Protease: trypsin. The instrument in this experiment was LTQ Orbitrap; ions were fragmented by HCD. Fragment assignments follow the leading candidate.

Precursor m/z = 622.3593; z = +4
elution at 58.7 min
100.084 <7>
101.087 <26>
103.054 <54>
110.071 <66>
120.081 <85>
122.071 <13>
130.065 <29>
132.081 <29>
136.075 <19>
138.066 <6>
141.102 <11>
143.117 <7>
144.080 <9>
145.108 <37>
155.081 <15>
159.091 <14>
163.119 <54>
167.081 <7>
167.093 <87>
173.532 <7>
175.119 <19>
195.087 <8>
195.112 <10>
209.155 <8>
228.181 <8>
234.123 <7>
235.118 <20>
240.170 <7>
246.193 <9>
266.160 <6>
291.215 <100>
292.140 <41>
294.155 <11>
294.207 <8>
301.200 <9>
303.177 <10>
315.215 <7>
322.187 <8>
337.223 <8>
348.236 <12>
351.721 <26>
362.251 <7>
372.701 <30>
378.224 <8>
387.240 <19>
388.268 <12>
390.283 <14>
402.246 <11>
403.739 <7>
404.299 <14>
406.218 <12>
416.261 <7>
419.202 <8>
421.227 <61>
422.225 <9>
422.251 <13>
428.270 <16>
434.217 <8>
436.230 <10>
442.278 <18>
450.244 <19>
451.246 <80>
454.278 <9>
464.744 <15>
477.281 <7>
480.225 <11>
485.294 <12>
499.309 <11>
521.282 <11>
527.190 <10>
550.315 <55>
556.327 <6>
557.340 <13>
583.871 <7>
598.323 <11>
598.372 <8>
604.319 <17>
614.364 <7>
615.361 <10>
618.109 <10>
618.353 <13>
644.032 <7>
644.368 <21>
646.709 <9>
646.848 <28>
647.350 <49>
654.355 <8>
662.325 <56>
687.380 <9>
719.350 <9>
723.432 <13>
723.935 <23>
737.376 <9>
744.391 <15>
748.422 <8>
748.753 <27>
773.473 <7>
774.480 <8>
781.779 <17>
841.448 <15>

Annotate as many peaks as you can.
291.215 = y1 +K[iTRAQ4plex]; 451.246 = y2 +C[Carbamidomethyl]; 550.315 = y3 +V; 744.391 = y4 +H[Carbamidomethyl]; 372.701 = y4 2+; 841.448 = y5 +P; 421.227 = y5 2+; 464.744 = y6 2+ +S; 521.282 = y7 2+ +I; 598.323 = y9 2+ +PG; 646.848 = y10 2+ +P; 644.032 = y16 3+; 748.422 = y19 3+ +ALE; 315.215 = b2 +[iTRAQ4plex]-VA; 557.340 = b4 +LE; 614.364 = b5 +G; 442.278 = b7 2+ +LR; 723.432 = b13 2+; 434.217 = y2-NH3; 618.109 = p-NH3 4+; 110.071 = imm(H); 145.108 = tag ion; 723.935 = b13 2+ isotope

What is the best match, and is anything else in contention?
[iTRAQ4plex]-VALEGLRPTIPPGISPH[Carbamidomethyl]VC[Carbamidomethyl]K[iTRAQ4plex] (confidence 0.90)

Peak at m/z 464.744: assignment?
The annotation at m/z 464.744 is y6 2+, which stands for the last 6 residues (SPHVCK), charge 2+.

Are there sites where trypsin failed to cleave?
None were missed.